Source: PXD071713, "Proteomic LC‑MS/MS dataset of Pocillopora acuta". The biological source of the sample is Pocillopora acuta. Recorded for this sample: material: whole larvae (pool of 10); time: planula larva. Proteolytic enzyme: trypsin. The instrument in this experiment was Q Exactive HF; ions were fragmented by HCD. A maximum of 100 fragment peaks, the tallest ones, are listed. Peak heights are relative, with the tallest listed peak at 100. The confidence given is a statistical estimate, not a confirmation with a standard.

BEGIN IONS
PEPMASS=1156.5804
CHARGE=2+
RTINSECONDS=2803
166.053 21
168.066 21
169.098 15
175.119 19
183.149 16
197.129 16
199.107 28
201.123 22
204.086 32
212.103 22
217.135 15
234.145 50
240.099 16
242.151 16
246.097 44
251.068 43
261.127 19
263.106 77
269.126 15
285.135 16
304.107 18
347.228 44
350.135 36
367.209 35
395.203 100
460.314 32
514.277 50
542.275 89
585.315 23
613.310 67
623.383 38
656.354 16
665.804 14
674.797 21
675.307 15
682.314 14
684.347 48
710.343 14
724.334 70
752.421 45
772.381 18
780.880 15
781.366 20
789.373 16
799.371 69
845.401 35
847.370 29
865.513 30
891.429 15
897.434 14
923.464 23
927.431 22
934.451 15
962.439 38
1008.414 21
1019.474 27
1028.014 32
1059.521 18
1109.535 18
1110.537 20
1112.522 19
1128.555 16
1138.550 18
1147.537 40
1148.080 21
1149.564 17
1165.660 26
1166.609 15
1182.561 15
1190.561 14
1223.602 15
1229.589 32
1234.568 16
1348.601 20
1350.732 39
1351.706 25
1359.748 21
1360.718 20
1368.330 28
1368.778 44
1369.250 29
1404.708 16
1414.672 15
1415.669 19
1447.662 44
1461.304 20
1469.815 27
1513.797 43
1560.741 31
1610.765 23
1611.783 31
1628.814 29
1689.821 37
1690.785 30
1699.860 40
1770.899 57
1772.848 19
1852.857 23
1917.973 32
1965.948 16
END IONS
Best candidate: SGIHFAADYGQSNVIEYLLSK
Probability correct: 50%
Next best: SGIHFAADYGQSNVIEYLISK (50%)
These differ only by I and L, which have the same mass.
Assignments, assuming the first: 234.145 [y(2) +SK]; 347.228 [y(3) +L]; 460.314 [y(4) +L]; 623.383 [y(5) +Y]; 752.421 [y(6) +E]; 865.513 [y(7) +I]; 1165.660 [y(10) +SNV]; 1350.732 [y(12) +GQ]; 1513.797 [y(13) +Y]; 1628.814 [y(14) +D]; 1699.860 [y(15) +A]; 1770.899 [y(16) +A]; 1917.973 [y(17) +F]; 1028.014 [y(18)++ +H]; 395.203 [b(4)]; 542.275 [b(5) +F]; 613.310 [b(6) +A]; 684.347 [b(7) +A]; 799.371 [b(8) +D]; 962.439 [b(9) +Y]; 1019.474 [b(10) +G]; 1147.537 [b(11) +Q]; 1234.568 [b(12) +S]; 1348.601 [b(13) +N]; 674.797 [b(13)++]; 1447.662 [b(14) +V]; 724.334 [b(14)++]; 1560.741 [b(15) +I]; 780.880 [b(15)++]; 845.401 [b(16)++ +E]; 1852.857 [b(17) +Y]; 1965.948 [b(18) +L]; 1611.783 [y(14)-NH3]; 781.366 [b(8)-H2O]; 665.804 [b(13)-H2O++]; 367.209 [a(4)]; 514.277 [a(5)]; 585.315 [a(6)]; 656.354 [a(7)]; 934.451 [a(9)]; 1148.080 [precursor-NH3++]; 201.123 [int(LS)]; 285.135 [int(HF)]; 350.135 [int(ADY)]